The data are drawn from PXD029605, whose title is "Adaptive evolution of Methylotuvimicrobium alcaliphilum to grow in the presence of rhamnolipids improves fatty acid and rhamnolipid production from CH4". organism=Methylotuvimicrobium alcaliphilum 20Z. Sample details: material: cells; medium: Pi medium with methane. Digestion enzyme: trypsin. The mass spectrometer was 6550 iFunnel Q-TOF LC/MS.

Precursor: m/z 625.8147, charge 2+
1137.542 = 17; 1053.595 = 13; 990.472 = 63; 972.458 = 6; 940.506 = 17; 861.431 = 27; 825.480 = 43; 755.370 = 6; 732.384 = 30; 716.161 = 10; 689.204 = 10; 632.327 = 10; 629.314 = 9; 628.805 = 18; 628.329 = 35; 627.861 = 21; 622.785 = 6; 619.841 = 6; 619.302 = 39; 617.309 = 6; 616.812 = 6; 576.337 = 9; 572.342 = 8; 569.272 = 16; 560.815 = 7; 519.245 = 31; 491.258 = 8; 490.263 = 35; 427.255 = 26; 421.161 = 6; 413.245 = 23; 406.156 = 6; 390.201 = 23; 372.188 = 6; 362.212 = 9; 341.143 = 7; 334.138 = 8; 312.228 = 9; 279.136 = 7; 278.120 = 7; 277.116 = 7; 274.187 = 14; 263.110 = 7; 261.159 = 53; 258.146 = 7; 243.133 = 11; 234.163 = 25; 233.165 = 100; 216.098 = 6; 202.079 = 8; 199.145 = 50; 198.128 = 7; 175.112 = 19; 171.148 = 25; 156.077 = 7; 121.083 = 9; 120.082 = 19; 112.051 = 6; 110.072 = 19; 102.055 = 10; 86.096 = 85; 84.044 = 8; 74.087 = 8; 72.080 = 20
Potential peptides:
1) IFEEIESEVR	99%
Chemical formula: C55H87N13O20 | Calculated mass: 1249.6190 Da | Intensity explained: 55% | Bond coverage: 7 of 9 | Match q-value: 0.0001 | Source protein: Diaminobutyrate--2-oxoglutarate transaminase (ectB, G4T4A3) | Location: 3-12 | Species: Methylotuvimicrobium alcaliphilum | Observed mass: 1249.615 Da | Order not fixed by the main ion series: S7-E8, V9-R10
Marked peaks:
a2: 233.165
imm L/I: 86.096
y8: 990.472
b2: 261.159
y5: 619.302
y4: 490.263
b4: 519.245
y6: 732.384
y7: 861.431
b3: 390.201
imm V: 72.080
imm F: 120.082
y9: 1137.542
y9^2+: 569.272
y2: 274.187
int EI: 243.133
b5: 632.327
imm E: 102.055
a3: 362.212
imm E-H2O: 84.044
int FE: 277.116
p-NH3^2+: 617.309
p-H2O^2+: 616.812
b3-H2O: 372.188
y8-H2O: 972.458